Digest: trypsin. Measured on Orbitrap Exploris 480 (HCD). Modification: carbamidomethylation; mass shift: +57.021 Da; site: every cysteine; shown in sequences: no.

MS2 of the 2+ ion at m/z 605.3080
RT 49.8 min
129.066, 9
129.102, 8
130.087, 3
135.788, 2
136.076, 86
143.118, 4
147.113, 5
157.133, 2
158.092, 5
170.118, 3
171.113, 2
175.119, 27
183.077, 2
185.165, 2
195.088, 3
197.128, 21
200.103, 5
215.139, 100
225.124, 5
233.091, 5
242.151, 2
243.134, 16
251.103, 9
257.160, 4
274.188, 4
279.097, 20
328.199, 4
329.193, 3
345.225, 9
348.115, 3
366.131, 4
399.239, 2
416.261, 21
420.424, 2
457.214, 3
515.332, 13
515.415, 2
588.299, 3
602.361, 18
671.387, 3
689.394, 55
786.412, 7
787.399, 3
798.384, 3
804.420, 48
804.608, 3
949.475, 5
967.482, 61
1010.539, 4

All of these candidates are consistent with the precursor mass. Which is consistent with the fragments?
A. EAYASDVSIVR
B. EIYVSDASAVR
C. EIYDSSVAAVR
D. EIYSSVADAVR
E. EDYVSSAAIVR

(C)
b and y ion matches: 2 for A, 6 for B, 10 for C, 6 for D and 2 for E.

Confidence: firm
What each peak is: {"imm Y": 136.076, "int. VA-CO": 143.118, "y(1)-NH3": 158.092, "int. VA": 171.113, "y(1)": 175.119, "a(2)": 215.139, "b(2)-H2O": 225.124, "int. VAA": 242.151, "b(2)": 243.134, "int. YD-CO": 251.103, "y(2)-NH3": 257.160, "y(2)": 274.188, "int. YD": 279.097, "y(3)-NH3": 328.199, "y(3)": 345.225, "int. YDS": 366.131, "y(4)-NH3": 399.239, "y(4)": 416.261, "y(5)": 515.332, "y(6)": 602.361, "y(7)-H2O": 671.387, "y(7)": 689.394, "y(8)-H2O": 786.412, "y(8)-NH3": 787.399, "y(8)": 804.420, "y(9)-H2O": 949.475, "y(9)": 967.482}